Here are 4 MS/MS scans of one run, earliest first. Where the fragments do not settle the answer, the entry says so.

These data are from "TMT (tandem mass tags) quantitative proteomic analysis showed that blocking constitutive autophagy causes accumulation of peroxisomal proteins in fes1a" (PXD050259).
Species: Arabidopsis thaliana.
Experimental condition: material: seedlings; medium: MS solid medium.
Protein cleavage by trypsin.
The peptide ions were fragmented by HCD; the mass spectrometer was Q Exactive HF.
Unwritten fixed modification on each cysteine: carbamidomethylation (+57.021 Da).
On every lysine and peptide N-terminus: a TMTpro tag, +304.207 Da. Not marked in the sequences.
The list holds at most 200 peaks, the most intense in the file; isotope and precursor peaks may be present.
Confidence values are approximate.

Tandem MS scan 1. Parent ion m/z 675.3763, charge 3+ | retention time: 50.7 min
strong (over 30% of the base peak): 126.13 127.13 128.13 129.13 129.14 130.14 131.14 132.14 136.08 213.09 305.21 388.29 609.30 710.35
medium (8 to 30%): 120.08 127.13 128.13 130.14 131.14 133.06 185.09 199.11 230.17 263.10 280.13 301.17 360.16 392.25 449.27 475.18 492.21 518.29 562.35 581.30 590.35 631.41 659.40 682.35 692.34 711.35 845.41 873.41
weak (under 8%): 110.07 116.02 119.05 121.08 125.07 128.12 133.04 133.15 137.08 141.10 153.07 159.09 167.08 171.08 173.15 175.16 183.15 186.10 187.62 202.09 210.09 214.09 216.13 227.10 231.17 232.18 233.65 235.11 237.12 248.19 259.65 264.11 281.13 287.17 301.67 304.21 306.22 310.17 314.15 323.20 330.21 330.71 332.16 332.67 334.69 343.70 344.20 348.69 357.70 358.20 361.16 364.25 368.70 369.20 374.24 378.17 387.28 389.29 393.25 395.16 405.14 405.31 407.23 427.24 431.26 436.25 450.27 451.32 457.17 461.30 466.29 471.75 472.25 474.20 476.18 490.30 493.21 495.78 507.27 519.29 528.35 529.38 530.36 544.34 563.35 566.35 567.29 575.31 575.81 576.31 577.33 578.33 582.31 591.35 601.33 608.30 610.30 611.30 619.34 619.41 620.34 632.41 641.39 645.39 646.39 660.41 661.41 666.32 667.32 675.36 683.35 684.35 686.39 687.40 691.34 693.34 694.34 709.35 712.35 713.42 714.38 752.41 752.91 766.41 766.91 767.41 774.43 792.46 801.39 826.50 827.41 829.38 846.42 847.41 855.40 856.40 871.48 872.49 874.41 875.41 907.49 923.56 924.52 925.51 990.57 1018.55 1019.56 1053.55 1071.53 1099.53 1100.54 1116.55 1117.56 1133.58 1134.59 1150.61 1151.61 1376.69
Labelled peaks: {"132.14": "tag reporter", "128.13": "tag reporter", "131.14": "tag reporter", "126.13": "tag reporter", "129.14": "tag reporter", "305.21": "whole tag", "129.13": "tag reporter", "130.14": "tag reporter", "127.13": "tag reporter", "131.14": "tag reporter", "128.13": "tag reporter", "127.13": "tag reporter", "130.14": "tag reporter", "120.08": "Imm-F", "357.70": "b4^2", "110.07": "Imm-H", "577.33": "b3", "451.32": "y1", "471.75": "b6^2", "306.22": "whole tag M+1", "713.42": "y3", "566.35": "y2", "407.23": "b5^2", "490.30": "b2", "923.56": "y5", "714.38": "b4", "348.69": "b4-H2O^2", "358.20": "b4^2 M+1", "133.15": "tag reporter", "687.40": "a4 M+1", "472.25": "b6^2 M+1", "121.08": "Imm-F M+1", "826.50": "y4", "507.27": "b7^2", "128.12": "tag reporter", "578.33": "b3 M+1", "686.39": "a4"}
Matches:
* GQSHVEASPLFDK selected as M+1: moderate, 70%
* anything else: very weak, 30%
Measured neutral mass: 2023.107 Da (M+1 peak)

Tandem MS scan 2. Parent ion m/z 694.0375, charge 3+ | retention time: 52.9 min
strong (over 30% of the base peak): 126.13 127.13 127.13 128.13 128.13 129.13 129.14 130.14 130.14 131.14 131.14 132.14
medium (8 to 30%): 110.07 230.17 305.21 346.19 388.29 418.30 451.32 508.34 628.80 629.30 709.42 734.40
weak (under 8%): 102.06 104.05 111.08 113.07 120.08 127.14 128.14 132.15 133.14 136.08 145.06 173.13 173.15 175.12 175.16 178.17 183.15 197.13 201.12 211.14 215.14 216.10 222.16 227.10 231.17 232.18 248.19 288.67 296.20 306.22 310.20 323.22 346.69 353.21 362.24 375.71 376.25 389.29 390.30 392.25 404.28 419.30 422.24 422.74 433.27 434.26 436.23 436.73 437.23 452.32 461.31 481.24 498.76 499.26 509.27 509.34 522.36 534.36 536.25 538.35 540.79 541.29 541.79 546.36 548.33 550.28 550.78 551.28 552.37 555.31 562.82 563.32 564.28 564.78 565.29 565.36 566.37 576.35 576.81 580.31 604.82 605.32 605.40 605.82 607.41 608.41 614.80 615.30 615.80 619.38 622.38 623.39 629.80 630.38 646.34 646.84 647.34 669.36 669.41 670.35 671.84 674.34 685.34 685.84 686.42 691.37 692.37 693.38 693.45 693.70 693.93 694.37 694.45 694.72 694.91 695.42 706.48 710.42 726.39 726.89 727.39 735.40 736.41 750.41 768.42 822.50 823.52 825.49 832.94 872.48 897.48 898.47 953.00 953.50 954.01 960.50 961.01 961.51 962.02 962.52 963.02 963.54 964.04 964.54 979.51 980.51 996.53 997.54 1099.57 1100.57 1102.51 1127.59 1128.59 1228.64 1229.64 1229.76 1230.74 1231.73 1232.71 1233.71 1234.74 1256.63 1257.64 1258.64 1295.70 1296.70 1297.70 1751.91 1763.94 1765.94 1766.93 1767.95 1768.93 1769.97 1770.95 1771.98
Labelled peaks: {"128.13": "tag reporter", "129.13": "tag reporter", "131.14": "tag reporter", "129.14": "tag reporter", "132.14": "tag reporter", "130.14": "tag reporter", "130.14": "tag reporter", "128.13": "tag reporter", "126.13": "tag reporter", "131.14": "tag reporter", "127.13": "tag reporter", "127.13": "tag reporter", "451.32": "y1", "305.21": "whole tag", "709.42": "y4", "628.80": "b8^2", "629.30": "b8^2 M+1", "346.19": "b3^2", "622.38": "y3", "693.38": "b3 M+2", "691.37": "b3", "710.42": "y4 M+1", "629.80": "b8^2 M+2", "102.06": "Imm-E", "452.32": "y1 M+1", "565.36": "y2", "564.28": "b7^2", "104.05": "Imm-M", "498.76": "b6^2", "346.69": "b3^2 M+1", "623.39": "y3 M+1", "564.78": "b7^2 M+1", "822.50": "y5", "133.14": "tag reporter", "132.15": "tag reporter", "674.34": "b3-NH3", "120.08": "Imm-F", "692.37": "b3 M+1", "685.84": "b9^2 M+1", "499.26": "b6^2 M+1", "685.34": "b9^2", "576.35": "b2", "128.14": "tag reporter", "288.67": "b2^2", "306.22": "whole tag M+1", "566.37": "y2 M+1", "127.14": "tag reporter", "548.33": "y2-NH3"}
Matches:
* RDDFTGMELSGNK selected as M+2: very strong, 99%
PTMs: only the fixed ones; Monoisotopic mass: 2077.0759 Da; Matched intensity: 73%; Measured neutral mass: 2079.091 Da (M+2 peak)

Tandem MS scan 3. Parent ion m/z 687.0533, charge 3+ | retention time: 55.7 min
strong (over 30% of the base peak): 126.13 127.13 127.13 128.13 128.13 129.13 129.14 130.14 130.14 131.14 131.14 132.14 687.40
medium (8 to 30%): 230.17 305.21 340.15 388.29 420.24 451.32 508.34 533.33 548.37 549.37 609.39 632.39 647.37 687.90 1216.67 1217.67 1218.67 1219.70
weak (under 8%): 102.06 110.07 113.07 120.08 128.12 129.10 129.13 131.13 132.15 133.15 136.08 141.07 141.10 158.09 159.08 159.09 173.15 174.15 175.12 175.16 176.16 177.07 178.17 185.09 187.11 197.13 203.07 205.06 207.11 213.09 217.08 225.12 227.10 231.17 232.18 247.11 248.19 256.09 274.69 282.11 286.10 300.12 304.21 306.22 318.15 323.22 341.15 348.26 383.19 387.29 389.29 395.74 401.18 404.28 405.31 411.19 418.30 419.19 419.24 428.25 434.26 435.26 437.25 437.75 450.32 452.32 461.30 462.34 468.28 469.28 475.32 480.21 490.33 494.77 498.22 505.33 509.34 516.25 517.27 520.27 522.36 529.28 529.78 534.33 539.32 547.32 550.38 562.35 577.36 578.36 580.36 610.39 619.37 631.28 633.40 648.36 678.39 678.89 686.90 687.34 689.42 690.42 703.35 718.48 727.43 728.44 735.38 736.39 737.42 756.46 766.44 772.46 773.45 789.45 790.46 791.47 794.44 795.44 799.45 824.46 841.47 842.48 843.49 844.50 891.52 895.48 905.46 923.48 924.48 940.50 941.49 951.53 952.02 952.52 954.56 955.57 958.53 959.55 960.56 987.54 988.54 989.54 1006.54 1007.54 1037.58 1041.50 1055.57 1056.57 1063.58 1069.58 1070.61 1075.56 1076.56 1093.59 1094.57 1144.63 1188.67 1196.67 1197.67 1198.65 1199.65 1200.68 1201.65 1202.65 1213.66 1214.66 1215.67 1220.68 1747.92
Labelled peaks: {"128.13": "tag reporter", "129.14": "tag reporter", "129.13": "tag reporter", "130.14": "tag reporter", "130.14": "tag reporter", "131.14": "tag reporter", "126.13": "tag reporter", "127.13": "tag reporter", "132.14": "tag reporter", "128.13": "tag reporter", "131.14": "tag reporter", "127.13": "tag reporter", "548.37": "y2", "451.32": "y1", "305.21": "whole tag", "533.33": "b2", "632.39": "b3", "549.37": "y2 M+1", "434.26": "b1", "689.42": "b4", "790.46": "b5", "452.32": "y1 M+1", "1075.56": "b8-H2O", "633.40": "b3 M+1", "534.33": "b2 M+1", "505.33": "a2", "274.69": "y2^2", "1076.56": "b8-H2O M+1", "791.47": "b5 M+1", "1006.54": "b7", "132.15": "tag reporter", "306.22": "whole tag M+1", "690.42": "b4 M+1", "102.06": "Imm-E", "133.15": "tag reporter", "772.46": "b5-H2O", "1007.54": "b7 M+1", "718.48": "y4", "129.13": "tag reporter", "318.15": "int. M[Oxidation]GL", "435.26": "b1 M+1", "131.13": "tag reporter"}
Matches:
* EVVGTTDSVM[Oxidation]GLPK selected as M+2: very strong, 99%
PTMs: oxidation on M10; Monoisotopic mass: 2056.1371 Da; Matched intensity: 67%; Measured neutral mass: 2058.138 Da (M+2 peak)

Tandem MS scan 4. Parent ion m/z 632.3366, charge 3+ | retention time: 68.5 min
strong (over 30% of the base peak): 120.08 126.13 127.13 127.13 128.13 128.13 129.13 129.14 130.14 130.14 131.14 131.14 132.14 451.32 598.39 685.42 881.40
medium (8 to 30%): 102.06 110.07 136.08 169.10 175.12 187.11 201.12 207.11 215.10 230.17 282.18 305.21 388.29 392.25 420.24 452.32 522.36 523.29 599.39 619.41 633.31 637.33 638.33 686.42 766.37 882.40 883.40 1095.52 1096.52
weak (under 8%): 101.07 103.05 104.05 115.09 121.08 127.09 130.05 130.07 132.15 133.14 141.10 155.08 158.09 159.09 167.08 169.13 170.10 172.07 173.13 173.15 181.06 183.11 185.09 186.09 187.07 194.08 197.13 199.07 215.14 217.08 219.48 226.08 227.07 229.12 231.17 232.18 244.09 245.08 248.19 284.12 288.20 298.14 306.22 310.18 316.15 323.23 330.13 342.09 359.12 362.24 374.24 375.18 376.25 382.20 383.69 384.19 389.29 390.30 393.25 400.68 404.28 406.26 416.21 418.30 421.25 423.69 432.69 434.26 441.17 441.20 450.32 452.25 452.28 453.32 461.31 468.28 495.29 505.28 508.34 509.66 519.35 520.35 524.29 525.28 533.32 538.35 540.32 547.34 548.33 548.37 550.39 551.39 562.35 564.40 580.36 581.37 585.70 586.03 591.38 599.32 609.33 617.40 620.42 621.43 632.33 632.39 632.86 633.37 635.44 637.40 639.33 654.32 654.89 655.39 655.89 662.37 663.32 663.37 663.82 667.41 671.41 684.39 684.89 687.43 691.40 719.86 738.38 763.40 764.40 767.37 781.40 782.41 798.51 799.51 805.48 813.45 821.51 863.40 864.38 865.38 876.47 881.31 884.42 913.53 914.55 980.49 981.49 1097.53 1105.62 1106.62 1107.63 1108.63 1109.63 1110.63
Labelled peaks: {"128.13": "tag reporter", "451.32": "y1", "131.14": "tag reporter", "130.14": "tag reporter", "129.14": "tag reporter", "130.14": "tag reporter", "132.14": "tag reporter", "129.13": "tag reporter", "126.13": "tag reporter", "127.13": "tag reporter", "127.13": "tag reporter", "131.14": "tag reporter", "128.13": "tag reporter", "881.40": "b5", "685.42": "y3", "120.08": "Imm-F", "598.39": "y2", "637.33": "b3", "392.25": "b1", "882.40": "b5 M+1", "305.21": "whole tag", "523.29": "b2", "452.32": "y1 M+1", "102.06": "Imm-E", "686.42": "y3 M+1", "201.12": "int. LS", "599.39": "y2 M+1", "187.11": "int. DV-CO", "766.37": "b4", "638.33": "b3 M+1", "883.40": "b5 M+2", "215.10": "int. DV", "104.05": "Imm-M", "245.08": "int. ED", "524.29": "b2 M+1", "227.07": "int. ED-H2O", "767.37": "b4 M+1", "864.38": "b5-NH3", "244.09": "int. NE", "298.14": "int. DLS-H2O", "505.28": "b2-H2O", "229.12": "int. DL", "393.25": "b1 M+1", "913.53": "y5", "639.33": "b3 M+2", "495.29": "a2", "798.51": "y4", "865.38": "b5-NH3 M+1", "133.14": "tag reporter", "359.12": "int. NED", "306.22": "whole tag M+1", "609.33": "a3", "173.13": "int. LS-CO", "121.08": "Imm-F M+1", "453.32": "y1 M+2", "687.43": "y3 M+2", "132.15": "tag reporter", "667.41": "y3-H2O", "330.13": "int. DVD", "226.08": "int. NE-H2O", "316.15": "int. DLS", "183.11": "int. LS-H2O", "799.51": "y4 M+1", "217.08": "int. ED-CO"}
Matches:
* SMNEDVDLSFK selected as M+2: very strong, 99%
PTMs: only the fixed ones; Monoisotopic mass: 1891.9847 Da; Matched intensity: 74%; Measured neutral mass: 1893.988 Da (M+2 peak)